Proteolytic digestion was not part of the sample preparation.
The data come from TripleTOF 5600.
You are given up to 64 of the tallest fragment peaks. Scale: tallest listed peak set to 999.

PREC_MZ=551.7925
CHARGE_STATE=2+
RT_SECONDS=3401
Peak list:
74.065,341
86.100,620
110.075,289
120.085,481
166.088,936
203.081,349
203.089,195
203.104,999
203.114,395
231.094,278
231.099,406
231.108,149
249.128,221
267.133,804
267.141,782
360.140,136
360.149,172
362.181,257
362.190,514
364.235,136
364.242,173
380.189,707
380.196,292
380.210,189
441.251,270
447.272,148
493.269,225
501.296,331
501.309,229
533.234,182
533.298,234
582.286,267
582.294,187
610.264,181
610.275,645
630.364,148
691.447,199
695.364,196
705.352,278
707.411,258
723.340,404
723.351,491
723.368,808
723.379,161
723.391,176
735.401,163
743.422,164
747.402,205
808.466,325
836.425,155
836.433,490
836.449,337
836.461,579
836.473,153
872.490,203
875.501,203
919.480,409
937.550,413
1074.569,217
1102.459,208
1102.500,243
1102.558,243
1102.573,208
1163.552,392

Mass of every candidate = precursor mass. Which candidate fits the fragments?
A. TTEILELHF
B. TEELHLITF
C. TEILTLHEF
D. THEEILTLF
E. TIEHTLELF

Choice B (TEELHLITF). For the b and y ions, the match counts are 2 for A, 10 for B, 5 for C, 4 for D and 4 for E.

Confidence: secure
Ions assigned: {"166.088": "y1", "267.133": "y2", "630.364": "y5", "872.490": "y7", "231.099": "b2", "360.140": "b3", "610.275": "b5", "723.368": "b6", "362.190": "b6++", "836.449": "b7", "249.128": "y2-H2O", "705.352": "b6-H2O", "919.480": "b8-H2O", "203.104": "a2", "582.286": "a5", "1102.573": "prec", "362.181": "internal-ELH-H2O", "364.235": "internal-LHL", "380.196": "internal-ELH"}